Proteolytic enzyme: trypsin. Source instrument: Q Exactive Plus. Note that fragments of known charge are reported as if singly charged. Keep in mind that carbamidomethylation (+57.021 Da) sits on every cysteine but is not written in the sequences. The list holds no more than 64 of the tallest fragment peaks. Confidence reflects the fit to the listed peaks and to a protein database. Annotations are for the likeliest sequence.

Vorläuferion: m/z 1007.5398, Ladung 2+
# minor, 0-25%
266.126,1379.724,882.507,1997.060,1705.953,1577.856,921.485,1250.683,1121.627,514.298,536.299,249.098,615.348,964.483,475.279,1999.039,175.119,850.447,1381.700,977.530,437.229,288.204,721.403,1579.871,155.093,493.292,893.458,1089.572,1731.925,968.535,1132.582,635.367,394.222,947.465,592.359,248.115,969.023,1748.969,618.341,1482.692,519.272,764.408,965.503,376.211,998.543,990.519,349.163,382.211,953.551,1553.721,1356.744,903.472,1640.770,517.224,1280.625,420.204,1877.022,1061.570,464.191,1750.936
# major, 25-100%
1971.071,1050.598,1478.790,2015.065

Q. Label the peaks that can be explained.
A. {"175.12": "y(1)", "248.12": "b(2)-H2O", "249.10": "b(2)-NH3", "266.13": "b(2)", "288.20": "y(2)", "420.20": "b(3)-NH3", "437.23": "b(3)", "514.30": "y(4)", "519.27": "b(4)-NH3", "536.30": "b(4)", "615.35": "y(5)", "618.34": "b(5)-NH3", "635.37": "b(5)", "764.41": "b(6)", "882.51": "y(8)", "893.46": "b(7)", "947.47": "b(8)-NH3", "953.55": "y(9)", "964.48": "b(8)", "998.54": "precursor-H2O(2+)", "1050.60": "y(10)", "1121.63": "y(11)", "1132.58": "b(10)", "1250.68": "y(12)", "1379.72": "y(13)", "1478.79": "y(14)", "1577.86": "y(15)", "1731.93": "y(16)-NH3", "1748.97": "y(16)", "1877.02": "y(17)"}

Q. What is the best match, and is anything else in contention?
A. HQK(carb)VVEEAPAPGITPELR, 90%

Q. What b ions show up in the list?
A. b2, b3, b4, b5, b6, b7, b8 and b10.

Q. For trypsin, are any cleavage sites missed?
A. None.

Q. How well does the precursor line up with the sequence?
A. That is an error of +0.4 ppm, since the calculated m/z is 1007.5394.